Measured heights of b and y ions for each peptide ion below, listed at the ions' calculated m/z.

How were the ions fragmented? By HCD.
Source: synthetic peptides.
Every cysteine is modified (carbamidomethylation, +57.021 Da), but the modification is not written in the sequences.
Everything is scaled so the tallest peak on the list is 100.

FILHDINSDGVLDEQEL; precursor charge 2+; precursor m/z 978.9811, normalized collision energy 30
132.102 / 18% (y1)
261.145 / 6% (y2)
389.203 / 17% (y3)
511.303 / 15% (b4)
518.246 / 5% (y4)
556.772 / 13% (b10^2+)
606.306 / 14% (b11^2+)
626.330 / 37% (b5)
633.273 / 4% (y5)
662.848 / 3% (b12^2+)
720.362 / 6% (b13^2+)
739.414 / 38% (b6)
746.357 / 9% (y6)
784.883 / 3% (b14^2+)
792.363 / 2% (y14^2+)
853.457 / 28% (b7)
902.447 / 1% (y8)
913.434 / 9% (b16^2+)
940.489 / 11% (b8)
1055.516 / 36% (b9)
1104.505 / 1% (y10)
1112.537 / 49% (b10)
1211.605 / 100% (b11)
1324.690 / 52% (b12)
1439.717 / 29% (b13)
1568.759 / 23% (b14)
1696.818 / 7% (b15)

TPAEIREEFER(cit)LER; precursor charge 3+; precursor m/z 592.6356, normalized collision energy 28
175.119 / 4% (y1)
199.108 / 14% (b2)
270.145 / 4% (b3)
304.162 / 3% (y2)
399.187 / 4% (b4)
417.246 / 7% (y3)
463.733 / 3% (b8^2+)
512.271 / 3% (b5)
537.267 / 1% (b9^2+)
574.331 / 4% (y4)
601.788 / 3% (b10^2+)
632.818 / 4% (y9^2+)
680.331 / 1% (b11^2+)
689.360 / 20% (y10^2+)
703.373 / 3% (y5)
753.881 / 33% (y11^2+)
789.400 / 100% (y12^2+)
837.926 / 36% (y13^2+)
850.442 / 1% (y6)
926.458 / 1% (b8)

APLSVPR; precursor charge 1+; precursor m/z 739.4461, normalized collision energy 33
169.097 / 22% (b2)
175.119 / 25% (y1)
272.172 / 100% (y2)
282.181 / 33% (b3)
369.213 / 61% (b4)
371.240 / 18% (y3)
458.272 / 30% (y4)
468.282 / 43% (b5)
565.334 / 13% (b6)

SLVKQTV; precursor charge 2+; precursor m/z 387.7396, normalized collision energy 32
118.086 / 74% (y1)
201.123 / 100% (b2)
219.134 / 17% (y2)
300.192 / 9% (b3)
347.193 / 37% (y3)
428.287 / 5% (b4)
475.287 / 70% (y4)
556.345 / 44% (b5)
574.356 / 66% (y5)
657.393 / 13% (b6)

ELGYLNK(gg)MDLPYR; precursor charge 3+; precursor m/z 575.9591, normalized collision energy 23
175.119 / 3% (y1)
218.121 / 14% (y3^2+)
243.134 / 14% (b2)
274.663 / 7% (y4^2+)
300.155 / 2% (b3)
332.177 / 2% (y5^2+)
338.182 / 3% (y2)
397.697 / 5% (y6^2+)
435.235 / 100% (y3)
463.219 / 3% (b4)
518.766 / 19% (y7^2+)
548.319 / 32% (y4)
575.787 / 60% (y8^2+)
576.303 / 81% (b5)
589.779 / 3% (b9^2+)
632.329 / 64% (y9^2+)
646.321 / 3% (b10^2+)
663.346 / 86% (y5)
690.346 / 9% (b6)
713.861 / 10% (y10^2+)
742.372 / 91% (y11^2+)
776.379 / 1% (b12^2+)
794.387 / 29% (y6)
798.914 / 3% (y12^2+)
932.484 / 2% (b7)
1036.524 / 1% (y7)
1150.567 / 2% (y8)
1178.551 / 1% (b9)